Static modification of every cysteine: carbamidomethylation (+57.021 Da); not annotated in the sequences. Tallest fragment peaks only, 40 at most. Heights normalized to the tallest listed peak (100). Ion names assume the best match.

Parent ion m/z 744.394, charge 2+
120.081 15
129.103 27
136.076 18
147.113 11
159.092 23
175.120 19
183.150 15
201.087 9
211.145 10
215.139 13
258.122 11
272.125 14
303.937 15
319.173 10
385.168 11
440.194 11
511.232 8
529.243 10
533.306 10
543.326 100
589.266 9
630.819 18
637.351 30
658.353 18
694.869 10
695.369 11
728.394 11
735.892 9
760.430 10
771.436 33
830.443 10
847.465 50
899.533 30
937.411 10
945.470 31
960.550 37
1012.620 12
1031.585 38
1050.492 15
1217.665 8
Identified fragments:
mz,ion
175.120,y1 +R
543.326,y5
658.353,y6 +D
771.436,y7 +L
899.533,y8 +K
1012.620,y9 +L
637.351,y11++ +CT
694.869,y12++ +D
589.266,b5
830.443,b7 +KL
945.470,b8 +D
735.892,prec-NH3++
183.150,PI-CO internal
211.145,PI internal
215.139,TL internal
695.369,y12++ M+1
Likeliest peptide: VDCTLKLDPITGR (99%)
Modifications: only the fixed ones | Elemental formula: C63H110N18O21S | Cleavages seen: 8 of 12 | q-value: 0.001 | Organism: Mus musculus | Measured neutral mass: 1486.773 Da | Peptide ends: one end was not made by the enzyme | Residues whose order the peaks leave open: C3-T4, P9-G12

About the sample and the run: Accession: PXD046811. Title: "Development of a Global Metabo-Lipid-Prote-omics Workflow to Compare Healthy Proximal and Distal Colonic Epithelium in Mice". Source organism: Mus musculus. Conditions of this sample: genotype: wild type; health: healthy. The digestion used trypsin. The peptide ions were fragmented by HCD; the mass spectrometer was Q Exactive HF-X.